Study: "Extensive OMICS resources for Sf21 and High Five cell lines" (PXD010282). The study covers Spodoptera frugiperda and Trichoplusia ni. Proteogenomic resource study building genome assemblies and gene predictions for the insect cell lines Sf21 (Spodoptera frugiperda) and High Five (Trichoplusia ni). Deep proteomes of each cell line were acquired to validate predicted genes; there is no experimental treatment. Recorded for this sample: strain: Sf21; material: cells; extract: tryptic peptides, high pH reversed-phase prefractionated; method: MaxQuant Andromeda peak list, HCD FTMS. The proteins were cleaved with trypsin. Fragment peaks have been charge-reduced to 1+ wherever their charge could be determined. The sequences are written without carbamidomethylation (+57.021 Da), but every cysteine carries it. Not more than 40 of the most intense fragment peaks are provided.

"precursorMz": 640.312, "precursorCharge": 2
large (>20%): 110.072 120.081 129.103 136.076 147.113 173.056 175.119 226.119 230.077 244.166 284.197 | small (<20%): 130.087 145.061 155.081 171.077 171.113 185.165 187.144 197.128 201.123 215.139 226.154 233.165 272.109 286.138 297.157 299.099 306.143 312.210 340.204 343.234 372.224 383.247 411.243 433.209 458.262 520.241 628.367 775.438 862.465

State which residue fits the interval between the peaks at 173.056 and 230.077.
Delta = 57.021; match: glycine (G) (residue mass 57.021).

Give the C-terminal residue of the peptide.
Lysine, i.e. K.

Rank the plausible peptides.
DGGSTSFAVDVPK
Conf.: very high

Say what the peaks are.
- y2, 244.166
- immonium F, 120.081
- b2, 173.056
- b3, 230.077
- y1-18, 129.103
- y1, 147.113
- y2-18, 226.154
- y8, 862.465
- internal-AVD, 286.138
- y6, 628.367
- a2, 145.061
- y7, 775.438
- y3, 343.234
- b4-18, 299.099
- internal-FAVD, 433.209
- y4, 458.262
- y1-17, 130.087
- internal-SFA, 306.143
- internal-AV, 171.113
- internal-VP, 197.128

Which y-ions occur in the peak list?
y1, y2, y3, y4, y6, y7 and y8.

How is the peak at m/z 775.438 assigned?
That peak, m/z 775.438, is y7: the last 7 residues (FAVDVPK), charge 1+.

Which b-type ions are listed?
b2 and b3.